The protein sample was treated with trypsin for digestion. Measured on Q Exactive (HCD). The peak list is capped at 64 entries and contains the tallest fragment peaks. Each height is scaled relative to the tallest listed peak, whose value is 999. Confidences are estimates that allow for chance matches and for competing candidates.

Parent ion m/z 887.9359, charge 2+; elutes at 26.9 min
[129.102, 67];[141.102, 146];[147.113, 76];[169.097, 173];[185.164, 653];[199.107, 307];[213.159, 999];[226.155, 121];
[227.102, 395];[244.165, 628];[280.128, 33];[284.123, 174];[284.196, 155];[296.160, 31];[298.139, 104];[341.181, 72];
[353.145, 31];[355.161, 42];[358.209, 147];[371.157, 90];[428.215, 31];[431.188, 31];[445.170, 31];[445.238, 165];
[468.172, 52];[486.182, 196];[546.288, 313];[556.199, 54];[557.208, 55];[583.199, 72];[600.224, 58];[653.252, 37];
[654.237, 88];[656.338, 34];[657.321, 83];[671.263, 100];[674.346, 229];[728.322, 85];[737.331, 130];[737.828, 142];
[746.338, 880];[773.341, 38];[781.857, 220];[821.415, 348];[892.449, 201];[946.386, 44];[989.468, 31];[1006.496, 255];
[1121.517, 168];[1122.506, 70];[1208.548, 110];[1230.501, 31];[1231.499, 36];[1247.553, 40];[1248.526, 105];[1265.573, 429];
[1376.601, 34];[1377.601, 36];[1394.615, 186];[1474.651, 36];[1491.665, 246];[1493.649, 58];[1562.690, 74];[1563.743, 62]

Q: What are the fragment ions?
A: y(1) +K at 147.113, y(2) +P at 244.165, y(3) +N at 358.209, y(4) +S at 445.238, y(5) +T at 546.288, y(6) +Q at 674.346, y(7) +F at 821.415, y(8) +A at 892.449, y(9) +N at 1006.496, y(10) +D at 1121.517, y(11) +S at 1208.548, y(12) +G at 1265.573, y(13) +E at 1394.615, y(14) +P at 1491.665, y(14)^2+ at 746.338, y(15) +A at 1562.690, y(15)^2+ at 781.857, b(2) +IV at 213.159, b(3) +A at 284.196, y(1)-H2O at 129.102, y(2)-H2O at 226.155, y(3)-NH3 at 341.181, y(4)-NH3 at 428.215, y(6)-H2O at 656.338, y(6)-NH3 at 657.321, y(9)-NH3 at 989.468, y(12)-H2O at 1247.553, y(13)-H2O at 1376.601, y(13)-NH3 at 1377.601, y(14)-NH3 at 1474.651, y(14)-H2O^2+ at 737.331, y(14)-NH3^2+ at 737.828, y(15)-NH3^2+ at 773.341, a(2) at 185.164, int AP-CO at 141.102, int AP at 169.097, int PE-CO at 199.107, int PE at 227.102, int APE-H2O at 280.128, int PEG at 284.123, int APE at 298.139, int APEG at 355.161, int PEGS at 371.157, int QTSN at 431.188, int PEGSD at 486.182, int PEGSDN at 600.224

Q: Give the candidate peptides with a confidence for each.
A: IVAPEGSDNAFQTSNPK
Certainty: secure, 99%

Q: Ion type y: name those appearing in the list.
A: y1, y2, y3, y4, y5, y6, y7, y8, y9, y10, y11, y12, y13, y14 and y15.

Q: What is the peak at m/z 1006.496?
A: The peak at m/z 1006.496 is the ion y(9), which here means the last 9 residues (NAFQTSNPK), charge 1+.

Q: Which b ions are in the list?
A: b2 and b3.

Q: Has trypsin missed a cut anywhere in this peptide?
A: There are none.